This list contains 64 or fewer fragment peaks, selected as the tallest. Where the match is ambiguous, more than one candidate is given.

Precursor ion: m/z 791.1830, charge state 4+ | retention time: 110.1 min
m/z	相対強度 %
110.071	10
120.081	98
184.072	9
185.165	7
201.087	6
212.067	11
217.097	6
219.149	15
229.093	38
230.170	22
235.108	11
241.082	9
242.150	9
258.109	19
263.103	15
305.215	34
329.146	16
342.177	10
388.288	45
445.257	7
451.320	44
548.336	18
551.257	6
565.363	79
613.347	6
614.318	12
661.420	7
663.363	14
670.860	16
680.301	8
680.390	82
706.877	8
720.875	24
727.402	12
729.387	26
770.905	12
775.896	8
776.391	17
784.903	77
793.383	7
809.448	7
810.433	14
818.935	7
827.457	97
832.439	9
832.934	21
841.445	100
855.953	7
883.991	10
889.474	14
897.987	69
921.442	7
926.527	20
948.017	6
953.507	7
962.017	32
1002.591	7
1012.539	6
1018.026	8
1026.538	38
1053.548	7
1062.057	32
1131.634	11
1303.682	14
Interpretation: NNIDK(tmtpro)LEGDHQLIQEALVFDNK(tmtpro)
Chance of being right: 99%
Alternatives: none found
Calculated mass: 3160.7014 Da
Mass error: +0.5 ppm
Explained intensity: 81%
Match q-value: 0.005
Organism: Homo sapiens
Measured neutral mass: 3160.703 Da
Order taken from the database: D4-K5, G8-D9
Matched peaks:
841.445 b12(2+)
120.081 imm F
827.457 y4
680.390 y3
565.363 y2
784.903 b11(2+)
897.987 b13(2+)
451.320 y1
1026.538 b15(2+)
229.093 b2
305.215 tag ion
962.017 b14(2+)
1062.057 b16(2+)
720.875 b10(2+)
832.934 b12-NH3(2+)
926.527 y5
258.109 int QE
548.336 y2-NH3
776.391 b11-NH3(2+)
329.146 int QEA
263.103 int FD
1303.682 b9
889.474 b13-NH3(2+)
663.363 y3-NH3
810.433 y4-NH3
212.067 b2-NH3
235.108 int FD-CO
1131.634 b7
342.177 b3
110.071 imm H
242.150 int QL
832.439 b12-H2O(2+)
775.896 b11-H2O(2+)
1018.026 b15-NH3(2+)
953.507 b14-NH3(2+)
661.420 int IDK(tmtpro)
1053.548 b16-NH3(2+)
445.257 b5(2+)
1002.591 b6
809.448 y4-H2O
201.087 int EA

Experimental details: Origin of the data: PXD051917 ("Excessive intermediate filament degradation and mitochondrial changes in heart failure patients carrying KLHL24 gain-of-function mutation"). organism=Homo sapiens. The digest was prepared with trypsin. The mass spectrometer used was Orbitrap Exploris 480, with HCD as the fragmentation method.